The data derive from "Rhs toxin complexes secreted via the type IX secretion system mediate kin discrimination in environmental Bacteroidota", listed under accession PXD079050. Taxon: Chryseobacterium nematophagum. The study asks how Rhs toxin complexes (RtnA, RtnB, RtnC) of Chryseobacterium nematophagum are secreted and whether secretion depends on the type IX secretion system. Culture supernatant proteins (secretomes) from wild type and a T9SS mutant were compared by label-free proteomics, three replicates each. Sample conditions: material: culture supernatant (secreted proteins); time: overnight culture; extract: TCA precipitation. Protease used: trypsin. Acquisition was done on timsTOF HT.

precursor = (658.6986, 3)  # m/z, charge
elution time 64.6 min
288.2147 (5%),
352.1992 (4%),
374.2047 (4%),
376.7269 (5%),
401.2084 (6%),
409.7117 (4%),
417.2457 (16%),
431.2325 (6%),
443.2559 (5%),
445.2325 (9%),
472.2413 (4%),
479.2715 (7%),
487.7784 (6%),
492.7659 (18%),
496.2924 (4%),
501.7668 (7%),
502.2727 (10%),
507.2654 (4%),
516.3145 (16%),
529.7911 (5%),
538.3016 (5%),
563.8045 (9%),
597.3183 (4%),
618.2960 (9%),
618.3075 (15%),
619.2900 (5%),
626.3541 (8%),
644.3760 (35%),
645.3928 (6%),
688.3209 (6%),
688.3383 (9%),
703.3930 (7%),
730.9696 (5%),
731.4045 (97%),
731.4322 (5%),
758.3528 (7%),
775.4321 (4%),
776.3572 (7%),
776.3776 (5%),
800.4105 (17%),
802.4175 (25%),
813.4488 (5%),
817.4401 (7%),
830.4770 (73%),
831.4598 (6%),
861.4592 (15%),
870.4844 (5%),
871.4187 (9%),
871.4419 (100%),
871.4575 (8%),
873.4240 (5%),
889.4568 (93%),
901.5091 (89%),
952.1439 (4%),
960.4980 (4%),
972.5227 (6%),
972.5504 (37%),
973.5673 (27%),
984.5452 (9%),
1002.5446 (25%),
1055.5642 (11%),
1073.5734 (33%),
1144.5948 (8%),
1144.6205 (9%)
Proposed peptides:
  GFRGEALASIAAVSQVELR, probability 0.99
Formula: C86H144N26O27 | Mass error: +2.3 ppm | Cleavages seen: 10 of 18
Interpreted peaks: y3 +ELR (417.2457); y4 +V (516.3145); y5 +Q (644.3760); y6 +S (731.4045); y7 +V (830.4770); y8 +A (901.5091); y9 +A (972.5504); b6 (618.2960); b8 +LA (802.4175); b9 +S (889.4568); b9^2 (445.2325); b10 +I (1002.5446); b10^2 (501.7668); b11 +A (1073.5734); b12 +A (1144.6205); y5-H2O (626.3541); y7-NH3 (813.4488); b9-H2O (871.4419); b10-H2O (984.5452); b10-H2O^2 (492.7659); b11-H2O (1055.5642); b12-H2O^2 (563.8045); a9 (861.4592)